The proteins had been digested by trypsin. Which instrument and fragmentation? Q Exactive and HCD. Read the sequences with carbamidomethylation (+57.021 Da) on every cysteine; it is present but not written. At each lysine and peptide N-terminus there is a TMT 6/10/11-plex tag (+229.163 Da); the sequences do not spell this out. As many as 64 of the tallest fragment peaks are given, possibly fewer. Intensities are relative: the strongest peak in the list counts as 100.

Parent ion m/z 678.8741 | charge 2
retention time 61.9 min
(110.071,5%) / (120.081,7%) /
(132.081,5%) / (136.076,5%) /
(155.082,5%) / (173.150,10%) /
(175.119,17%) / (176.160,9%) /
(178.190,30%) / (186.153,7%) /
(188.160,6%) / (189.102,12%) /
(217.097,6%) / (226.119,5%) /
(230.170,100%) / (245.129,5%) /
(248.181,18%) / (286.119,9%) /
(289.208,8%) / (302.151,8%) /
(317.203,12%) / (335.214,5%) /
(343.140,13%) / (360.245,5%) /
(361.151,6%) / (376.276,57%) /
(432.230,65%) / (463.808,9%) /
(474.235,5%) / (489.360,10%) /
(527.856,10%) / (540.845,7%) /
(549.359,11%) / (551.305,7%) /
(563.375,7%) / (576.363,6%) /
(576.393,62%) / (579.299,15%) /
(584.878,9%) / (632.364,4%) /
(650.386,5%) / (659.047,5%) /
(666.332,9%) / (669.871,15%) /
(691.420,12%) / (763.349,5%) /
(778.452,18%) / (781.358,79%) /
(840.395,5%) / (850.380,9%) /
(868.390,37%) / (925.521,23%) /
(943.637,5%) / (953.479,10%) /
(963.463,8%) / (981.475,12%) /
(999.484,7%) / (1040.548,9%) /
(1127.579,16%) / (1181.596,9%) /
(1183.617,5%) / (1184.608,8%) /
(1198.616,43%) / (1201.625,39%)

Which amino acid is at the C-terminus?
Lysine, K.

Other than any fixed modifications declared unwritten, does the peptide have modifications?
No, nothing to report.

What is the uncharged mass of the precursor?
1355.734 Da = 2 × (m/z − 1.00728).

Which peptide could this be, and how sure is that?
- SDFSDSIK 99%

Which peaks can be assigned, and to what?
- 120.081: immonium F
- 230.170: cleaved tag
- 289.208: a1
- 317.203: b1
- 376.276: y1
- 432.230: b2
- 489.360: y2
- 551.305: a3
- 576.393: y3
- 579.299: b3
- 666.332: b4
- 669.871: precursor-H2O++
- 691.420: y4
- 763.349: b5-H2O
- 778.452: y5
- 781.358: b5
- 840.395: a6
- 850.380: b6-H2O
- 868.390: b6
- 925.521: y6
- 953.479: a7
- 963.463: b7-H2O
- 981.475: b7
- 1040.548: y7